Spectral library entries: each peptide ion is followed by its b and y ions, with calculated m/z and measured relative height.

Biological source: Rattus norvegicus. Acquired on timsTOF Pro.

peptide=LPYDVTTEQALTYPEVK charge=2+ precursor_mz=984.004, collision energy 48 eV
374.207	29	b3
375.224	34	y3
472.277	100	y4
489.234	53	b4
588.303	23	b5
635.340	16	y5
689.350	23	b6
736.388	21	y6
790.398	45	b7
849.472	23	y7
919.441	26	b8
920.509	19	y8
1047.499	32	b9
1048.567	15	y9
1118.536	5	b10
1177.610	15	y10
1278.658	15	y11
1379.705	28	y12
1478.774	20	y13
1495.731	9	b13

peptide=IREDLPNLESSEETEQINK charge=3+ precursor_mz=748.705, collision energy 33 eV
261.156	15	y2
270.192	25	b2
362.703	40	b6(2+)
366.698	17	y6(2+)
374.240	17	y3
419.725	65	b7(2+)
476.267	54	b8(2+)
495.741	13	y8(2+)
502.298	43	y4
514.262	26	b4
539.257	29	y9(2+)
540.788	52	b9(2+)
582.773	19	y10(2+)
584.304	47	b10(2+)
627.346	88	b5
627.820	23	b11(2+)
631.341	21	y5
647.294	22	y11(2+)
692.341	28	b12(2+)
703.836	27	y12(2+)
724.399	26	b6
732.389	74	y6
756.862	64	b13(2+)
807.386	22	b14(2+)
809.384	100	y14(2+)
838.442	48	b7
861.431	56	y7
871.908	27	b15(2+)
923.439	28	y16(2+)
935.937	25	b16(2+)
951.526	30	b8
990.474	42	y8
992.479	30	b17(2+)
1049.500	46	b18(2+)
1077.506	29	y9
1080.568	34	b9
1164.538	34	y10
1167.600	14	b10
1254.632	5	b11
1293.580	27	y11
1383.675	6	b12

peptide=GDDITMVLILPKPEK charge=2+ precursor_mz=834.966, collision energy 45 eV
288.083	39	b3
373.208	38	y3
401.167	15	b4
501.303	21	y4
502.214	40	b5
598.356	84	y5
633.255	36	b6
711.440	65	y6
732.323	48	b7
824.524	100	y7
845.407	19	b8
937.608	69	y8
958.491	18	b9
1036.677	49	y9
1071.575	16	b10
1167.717	13	y10
1268.765	18	y11

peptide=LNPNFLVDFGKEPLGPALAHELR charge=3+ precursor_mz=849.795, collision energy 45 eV
228.134	45	b2
288.203	44	y2
325.187	8	b3
369.716	31	y6(2+)
417.246	15	y3
439.230	34	b4
453.761	28	y8(2+)
482.272	42	y9(2+)
538.814	30	y10(2+)
554.305	51	y4
586.298	54	b5
587.341	84	y11(2+)
623.335	17	b11(2+)
625.342	80	y5
651.862	27	y12(2+)
699.382	20	b6
715.909	22	y13(2+)
738.426	73	y6
744.420	36	y14(2+)
792.925	41	b14(2+)
798.451	28	b7
809.463	49	y7
817.954	54	y15(2+)
875.468	87	y16(2+)
905.480	21	b17(2+)
906.516	97	y8
913.478	4	b8
925.002	77	y17(2+)
963.537	100	y9
981.544	69	y18(2+)
1055.078	62	y19(2+)
1076.621	14	y10
1112.100	21	y20(2+)
1117.568	25	b10
1130.592	19	b21(2+)
1160.626	78	y21(2+)
1173.674	53	y11
1217.647	30	y22(2+)
1245.663	9	b11
1302.716	24	y12
1374.705	19	b12
1430.811	13	y13
1487.833	4	y14

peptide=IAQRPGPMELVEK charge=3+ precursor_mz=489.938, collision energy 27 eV
276.155	31	y2
423.225	52	y7(2+)
500.263	38	y9(2+)
578.313	100	y10(2+)
617.350	11	y5
642.342	59	y11(2+)
677.861	88	y12(2+)
748.391	24	y6
851.456	22	b8
980.498	37	b9
999.518	34	y9